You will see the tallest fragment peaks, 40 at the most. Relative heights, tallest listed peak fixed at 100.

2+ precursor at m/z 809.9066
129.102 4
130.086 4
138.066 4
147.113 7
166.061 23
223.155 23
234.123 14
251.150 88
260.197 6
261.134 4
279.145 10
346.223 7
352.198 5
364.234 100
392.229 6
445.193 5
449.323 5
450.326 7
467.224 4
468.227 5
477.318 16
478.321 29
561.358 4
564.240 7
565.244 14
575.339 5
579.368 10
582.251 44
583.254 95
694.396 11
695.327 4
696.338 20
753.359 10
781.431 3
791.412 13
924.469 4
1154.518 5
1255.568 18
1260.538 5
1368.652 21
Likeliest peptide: IHLTDDSFDTDVLK (prob. 0.90)
Mods: none
Elemental formula: C71H111N17O26
Theoretical neutral mass: 1617.7886 Da
Precursor error: +6.2 ppm
Matched intensity: 48%
Backbone bonds with an ion: 9 of 13
Neutral mass: 1617.799 Da
Peptide ends: one end was not made by the enzyme
Fragment assignments: 364.234 b(3); 251.150 b(2); 223.155 a(2); 1368.652 y(12); 1255.568 y(11); 753.359 y(13)++; 147.113 y(1); 346.223 b(3)-H2O; 260.197 y(2); 1260.538 b(11); 575.339 y(5); 1154.518 y(10); 445.193 int. LTDD; 352.198 int. HLT; 467.224 int. HLTD; 924.469 y(8); 129.102 y(1)-H2O; 130.086 y(1)-NH3

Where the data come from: Organisms in this study: Escherichia coli and Saccharomyces cerevisiae. Sample conditions: material: recombinant Trx-Pol32 RBM (aa 248-264) fusion protein expressed in E. coli; treatment: in vitro kinase reaction with TAP-tagged Cdc5. The protein sample was treated with trypsin for digestion. Setup: Orbitrap Exploris 480, HCD.